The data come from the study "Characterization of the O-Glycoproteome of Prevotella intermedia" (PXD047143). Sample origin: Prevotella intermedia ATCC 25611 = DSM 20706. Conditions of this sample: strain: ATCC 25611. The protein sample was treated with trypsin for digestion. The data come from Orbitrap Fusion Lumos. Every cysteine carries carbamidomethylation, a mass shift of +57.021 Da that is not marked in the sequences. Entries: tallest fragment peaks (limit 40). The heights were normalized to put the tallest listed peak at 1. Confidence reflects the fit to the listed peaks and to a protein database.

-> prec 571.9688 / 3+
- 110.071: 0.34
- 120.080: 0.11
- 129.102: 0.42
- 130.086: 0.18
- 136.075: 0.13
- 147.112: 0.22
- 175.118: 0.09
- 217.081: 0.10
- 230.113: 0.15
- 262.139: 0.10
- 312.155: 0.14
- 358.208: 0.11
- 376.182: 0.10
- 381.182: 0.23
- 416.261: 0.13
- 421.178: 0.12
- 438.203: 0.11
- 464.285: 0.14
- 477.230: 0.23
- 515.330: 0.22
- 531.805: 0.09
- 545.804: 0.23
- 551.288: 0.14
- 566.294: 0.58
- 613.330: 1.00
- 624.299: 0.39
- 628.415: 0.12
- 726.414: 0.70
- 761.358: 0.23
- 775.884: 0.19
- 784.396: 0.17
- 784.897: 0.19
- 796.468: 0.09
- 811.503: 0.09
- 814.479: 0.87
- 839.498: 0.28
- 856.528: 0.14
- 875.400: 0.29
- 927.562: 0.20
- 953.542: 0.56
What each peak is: 147.11 = y1 +K, 262.14 = y2 +D, 376.18 = y3 +N, 477.23 = y4 +T, 624.30 = y5 +F, 761.36 = y6 +H, 381.18 = y6^2, 875.40 = y7 +N, 438.20 = y7^2, 551.29 = y9^2 +LL, 613.33 = b5, 726.41 = b6 +L, 839.50 = b7 +L, 953.54 = b8 +N, 545.80 = b9^2 +H, 784.40 = b13^2, 129.10 = y1-H2O, 130.09 = y1-NH3, 230.11 = y4-H2O^2, 775.88 = b13-NH3^2, 811.50 = a7, 566.29 = p-NH3^3, 110.07 = immonium H, 120.08 = immonium F, 784.90 = b13^2 M+1
Best hit: RLVEDLLNHFTNDK
Confidence: confident
Alternatives: none
PTMs: none | Mass error: -0.0 ppm | Intensity explained: 73% | Bond coverage: 9 of 13 | Observed mass: 1712.885 Da | Order not fixed by the main ion series: R1-D5